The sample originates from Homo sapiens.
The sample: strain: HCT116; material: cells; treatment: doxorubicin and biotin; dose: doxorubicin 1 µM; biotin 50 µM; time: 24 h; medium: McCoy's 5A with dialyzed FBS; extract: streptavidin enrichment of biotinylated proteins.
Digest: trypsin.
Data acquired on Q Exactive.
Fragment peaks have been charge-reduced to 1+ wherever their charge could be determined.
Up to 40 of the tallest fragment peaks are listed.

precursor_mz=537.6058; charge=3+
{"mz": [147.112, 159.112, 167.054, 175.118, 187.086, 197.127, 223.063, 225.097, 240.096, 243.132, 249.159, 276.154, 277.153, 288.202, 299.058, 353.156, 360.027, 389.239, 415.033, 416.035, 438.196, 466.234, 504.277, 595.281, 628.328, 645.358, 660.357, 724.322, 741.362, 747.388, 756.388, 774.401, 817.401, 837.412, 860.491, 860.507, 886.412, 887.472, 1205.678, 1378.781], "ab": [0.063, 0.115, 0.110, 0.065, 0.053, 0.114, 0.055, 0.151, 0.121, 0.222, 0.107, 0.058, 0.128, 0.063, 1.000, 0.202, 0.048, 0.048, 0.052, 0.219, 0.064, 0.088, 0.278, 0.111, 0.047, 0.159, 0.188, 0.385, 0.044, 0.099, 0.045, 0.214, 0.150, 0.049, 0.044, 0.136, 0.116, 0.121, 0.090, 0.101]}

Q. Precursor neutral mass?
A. Mass (neutral) 1609.796 Da, computed as (m/z − 1.00728) × 3.

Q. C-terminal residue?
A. Residue: lysine (K).

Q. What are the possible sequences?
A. SHQIEELEQQIEK
Reliability: confident

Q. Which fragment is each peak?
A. 147.112 y1, 225.097 b2, 276.154 y2, 353.156 b3, 389.239 y3, 466.234 b4, 595.281 b5, 628.328 y5-NH3, 645.358 y5, 724.322 b6, 756.388 y6-H2O, 774.401 y6, 837.412 b7, 887.472 y7